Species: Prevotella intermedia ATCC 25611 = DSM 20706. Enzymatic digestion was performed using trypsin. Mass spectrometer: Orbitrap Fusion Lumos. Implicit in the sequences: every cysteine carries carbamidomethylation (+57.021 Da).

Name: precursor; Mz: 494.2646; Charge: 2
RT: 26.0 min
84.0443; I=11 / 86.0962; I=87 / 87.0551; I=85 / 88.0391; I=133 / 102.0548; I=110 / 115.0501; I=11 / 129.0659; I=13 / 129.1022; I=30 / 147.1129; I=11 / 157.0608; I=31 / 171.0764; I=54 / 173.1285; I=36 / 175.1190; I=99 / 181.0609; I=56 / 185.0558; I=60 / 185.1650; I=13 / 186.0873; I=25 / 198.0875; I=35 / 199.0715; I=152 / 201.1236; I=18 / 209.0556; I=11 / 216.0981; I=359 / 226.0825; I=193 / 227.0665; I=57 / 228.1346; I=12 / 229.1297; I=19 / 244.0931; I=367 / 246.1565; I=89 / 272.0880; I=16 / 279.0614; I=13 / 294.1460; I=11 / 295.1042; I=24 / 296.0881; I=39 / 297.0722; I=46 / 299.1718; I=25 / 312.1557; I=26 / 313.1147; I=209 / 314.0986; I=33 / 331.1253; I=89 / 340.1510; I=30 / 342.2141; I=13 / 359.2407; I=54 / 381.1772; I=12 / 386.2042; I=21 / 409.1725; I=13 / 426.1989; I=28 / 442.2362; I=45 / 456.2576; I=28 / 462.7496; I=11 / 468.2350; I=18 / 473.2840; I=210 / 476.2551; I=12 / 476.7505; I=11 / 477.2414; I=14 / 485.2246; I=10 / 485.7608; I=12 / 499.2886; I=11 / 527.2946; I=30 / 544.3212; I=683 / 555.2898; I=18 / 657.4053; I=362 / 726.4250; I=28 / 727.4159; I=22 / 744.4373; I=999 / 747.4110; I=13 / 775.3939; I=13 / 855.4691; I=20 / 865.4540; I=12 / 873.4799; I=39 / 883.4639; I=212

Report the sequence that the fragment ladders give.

The neutral mass of the precursor (m/z 494.2646, 2+) is 986.515 Da.

y ions in order from the C-terminus, measured from water plus a proton (19.018):
y1 175.1190: +156.1012 = R
y2 246.1565: +71.0375 = A
y3 359.2407: +113.0842 = L/I
y4 473.2840: +114.0433 = N
y5 544.3212: +71.0372 = A
y6 657.4053: +113.0841 = L/I
y7 744.4373: +87.0320 = S
y8 873.4799: +129.0426 = E
End of the y ladder to MH+: 114.04 = N

Series: b; read from: N-terminus; start: a proton (1.007):
b2 244.0931: +243.0858 = a gap, perhaps D + Q, or E + N, or G + W
b3 331.1253: +87.0322 = S

With a calculated mass of 986.515 Da, NESIANIAR is the matched peptide. Note that the steps do not separate L from I.

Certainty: high, 99%
Annotation:
175.1190	y1
246.1565	y2
359.2407	y3
473.2840	y4
544.3212	y5
657.4053	y6
744.4373	y7
873.4799	y8
244.0931	b2
331.1253	b3
229.1297	y2-NH3
342.2141	y3-NH3
456.2576	y4-NH3
527.2946	y5-NH3
726.4250	y7-H2O
727.4159	y7-NH3
855.4691	y8-H2O
226.0825	b2-H2O
227.0665	b2-NH3
313.1147	b3-H2O
314.0986	b3-NH3
426.1989	b4-H2O
87.0551	a1
216.0981	a2
173.1285	internal SI-CO
186.0873	internal AN
201.1236	internal SI
228.1346	internal NI
299.1718	internal IAN
386.2042	internal SIAN
84.0443	immonium E-H2O
86.0962	immonium L/I
102.0548	immonium E